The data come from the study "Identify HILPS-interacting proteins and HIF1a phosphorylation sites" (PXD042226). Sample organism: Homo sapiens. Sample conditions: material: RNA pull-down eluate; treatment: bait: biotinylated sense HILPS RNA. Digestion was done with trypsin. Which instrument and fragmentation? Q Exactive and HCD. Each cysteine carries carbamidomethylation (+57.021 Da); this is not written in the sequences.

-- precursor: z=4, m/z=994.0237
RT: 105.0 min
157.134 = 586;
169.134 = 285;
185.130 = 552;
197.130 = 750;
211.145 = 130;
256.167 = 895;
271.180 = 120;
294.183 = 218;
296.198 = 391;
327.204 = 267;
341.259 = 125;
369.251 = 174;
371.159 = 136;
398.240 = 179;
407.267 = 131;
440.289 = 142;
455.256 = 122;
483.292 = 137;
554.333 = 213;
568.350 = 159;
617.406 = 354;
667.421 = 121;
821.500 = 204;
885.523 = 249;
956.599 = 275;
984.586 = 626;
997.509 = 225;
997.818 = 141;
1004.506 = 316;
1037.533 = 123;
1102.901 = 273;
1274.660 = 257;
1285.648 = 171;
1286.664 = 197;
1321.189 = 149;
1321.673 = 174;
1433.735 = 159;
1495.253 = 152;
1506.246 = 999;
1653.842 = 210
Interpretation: AIAIAAGVPVVPGTDAPITSLHEAHEFSNTYGFPIIFK plus a sodium ion in place of a proton (+21.982 Da), site not determined [40%]; alternatively none of these [60%]
Measured neutral mass: 3972.066 Da
Explained peaks: 157.13 a2 | 169.13 internal VP-CO | 185.13 b2 | 197.13 internal VP | 211.15 internal PI | 256.17 b3 | 294.18 y2 | 296.20 internal VPV | 327.20 internal AIAA | 341.26 a4 | 369.25 b4 | 407.27 y3 | 440.29 b5 | 568.35 b7 | 617.41 y5 | 667.42 b8 | 821.50 y7 | 1004.51 y27 3+ | 1037.53 y28 3+ | 1102.90 y30 3+ | 1274.66 y22 2+ | 1286.66 y11 | 1433.74 y12 | 1495.25 b30 2+ | 1506.25 y27 2+ | 1653.84 y30 2+